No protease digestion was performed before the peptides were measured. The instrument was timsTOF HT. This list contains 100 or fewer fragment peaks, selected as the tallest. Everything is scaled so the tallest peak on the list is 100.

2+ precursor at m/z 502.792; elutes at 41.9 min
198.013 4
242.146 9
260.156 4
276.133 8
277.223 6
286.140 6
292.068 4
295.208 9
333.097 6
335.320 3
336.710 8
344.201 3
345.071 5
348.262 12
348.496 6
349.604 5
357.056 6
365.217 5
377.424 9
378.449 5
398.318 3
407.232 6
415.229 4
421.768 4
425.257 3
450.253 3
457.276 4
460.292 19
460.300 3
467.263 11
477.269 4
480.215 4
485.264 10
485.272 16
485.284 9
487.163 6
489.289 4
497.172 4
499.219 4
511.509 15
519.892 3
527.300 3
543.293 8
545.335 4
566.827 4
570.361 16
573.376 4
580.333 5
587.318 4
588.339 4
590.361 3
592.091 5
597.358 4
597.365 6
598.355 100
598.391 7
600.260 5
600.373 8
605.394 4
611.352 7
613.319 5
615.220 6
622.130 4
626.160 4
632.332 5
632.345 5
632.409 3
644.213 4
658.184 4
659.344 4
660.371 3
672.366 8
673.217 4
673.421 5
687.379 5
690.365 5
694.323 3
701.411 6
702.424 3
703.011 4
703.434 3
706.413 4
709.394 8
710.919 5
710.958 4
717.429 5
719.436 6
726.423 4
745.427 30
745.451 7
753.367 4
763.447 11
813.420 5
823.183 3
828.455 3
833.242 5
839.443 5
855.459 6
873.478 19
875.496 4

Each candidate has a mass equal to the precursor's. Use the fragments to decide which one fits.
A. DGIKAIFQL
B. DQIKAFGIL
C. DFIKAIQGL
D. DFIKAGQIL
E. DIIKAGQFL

(A)

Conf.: 95%
Fragment ions: y2 +QL = 260.156, y3 +F = 407.232, y6 +KAI = 719.436, b3 +DGI = 286.140, b5 +KA = 485.272, b6 +I = 598.355, b7 +F = 745.427, b8 +Q = 873.478, y6-NH3 = 702.424, b5-H2O = 467.263, b8-H2O = 855.459, a5 = 457.276, a6 = 570.361, a7 = 717.429, int(KAIF) = 460.292